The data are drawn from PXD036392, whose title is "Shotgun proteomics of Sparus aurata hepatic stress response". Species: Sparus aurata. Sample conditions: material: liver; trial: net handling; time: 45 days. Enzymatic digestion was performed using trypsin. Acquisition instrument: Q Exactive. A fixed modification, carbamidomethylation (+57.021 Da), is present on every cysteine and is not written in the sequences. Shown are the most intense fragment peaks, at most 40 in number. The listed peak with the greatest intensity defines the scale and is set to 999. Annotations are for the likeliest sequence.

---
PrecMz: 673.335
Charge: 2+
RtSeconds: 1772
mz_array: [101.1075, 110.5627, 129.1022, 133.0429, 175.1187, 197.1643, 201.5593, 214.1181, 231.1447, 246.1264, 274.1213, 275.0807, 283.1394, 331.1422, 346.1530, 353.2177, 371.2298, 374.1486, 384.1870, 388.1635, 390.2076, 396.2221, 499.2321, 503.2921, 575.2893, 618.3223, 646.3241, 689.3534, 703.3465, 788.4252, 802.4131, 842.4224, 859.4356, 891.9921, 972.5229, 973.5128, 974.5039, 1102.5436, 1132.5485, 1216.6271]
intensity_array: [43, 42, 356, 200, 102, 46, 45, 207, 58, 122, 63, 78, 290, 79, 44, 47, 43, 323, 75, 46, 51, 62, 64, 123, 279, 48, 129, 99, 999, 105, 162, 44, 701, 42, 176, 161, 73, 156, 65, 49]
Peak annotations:
703.35: y8
859.44: y10
374.15: b3
575.29: y6
214.12: b2
133.04: imm(C(cam))
972.52: y11
802.41: y9
646.32: y7
246.13: int. CI-CO
175.12: y1
331.14: int. CIG
275.08: int. NC
1132.55: y12
274.12: int. CI
390.21: y3
388.16: int. NCI
346.15: a3
Top candidate: VNCIGVGAGGANTR [confident, 99%]
PTMs: only the fixed ones
Molecular formula: C53H92N20O19S
Theoretical neutral mass: 1344.6568 Da
Matched intensity: 65%
Bond coverage: 9 of 13
Taxon: Sparus aurata
Neutral mass: 1344.655 Da
Likely co-fragmented peptide: KLEGQVADLQSR, 2+, precursor 672.37. Ions: b3 371.23, y4 503.29, y5 618.32, y6 689.35, y7 788.43, y10 1102.54